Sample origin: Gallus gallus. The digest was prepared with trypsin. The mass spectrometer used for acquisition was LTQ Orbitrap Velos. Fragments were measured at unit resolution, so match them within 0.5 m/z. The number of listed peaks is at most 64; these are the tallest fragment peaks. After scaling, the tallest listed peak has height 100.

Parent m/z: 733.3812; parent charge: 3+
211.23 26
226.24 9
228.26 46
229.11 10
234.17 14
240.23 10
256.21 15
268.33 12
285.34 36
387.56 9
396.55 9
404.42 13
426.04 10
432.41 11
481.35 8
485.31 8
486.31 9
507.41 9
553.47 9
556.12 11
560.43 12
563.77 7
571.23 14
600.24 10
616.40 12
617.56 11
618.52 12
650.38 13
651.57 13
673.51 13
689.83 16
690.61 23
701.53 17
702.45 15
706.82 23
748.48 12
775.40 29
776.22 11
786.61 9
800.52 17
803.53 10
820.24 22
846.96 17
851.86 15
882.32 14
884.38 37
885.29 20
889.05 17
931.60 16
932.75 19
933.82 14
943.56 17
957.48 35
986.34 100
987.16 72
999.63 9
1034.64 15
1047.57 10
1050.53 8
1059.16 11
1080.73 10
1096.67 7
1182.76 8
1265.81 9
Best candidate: NLGFAM[Oxidation]GIEFREGSLVINSK
Conf.: high, 99%
Molecular formula: C97H156N26O30S | Explained intensity: 38% | Bonds covered: 9 of 19 | From protein: FACT complex subunit (A0A8V0X2U7) | Location: 18-37 | Protein's organism: Gallus gallus | Measured neutral mass: 2197.122 Da
Matched peaks: 228.26 -> b2, 234.17 -> y2, 285.34 -> b3, 485.31 -> b5-H2O, 486.31 -> b5-NH3, 560.43 -> y5, 650.38 -> b6, 673.51 -> y6, 689.83 -> y12²⁺, 775.40 -> y14²⁺, 800.52 -> y8-NH3, 820.24 -> b8 or b15²⁺, 884.38 -> y16²⁺, 957.48 -> y17²⁺, 986.34 -> y18²⁺, 1096.67 -> b10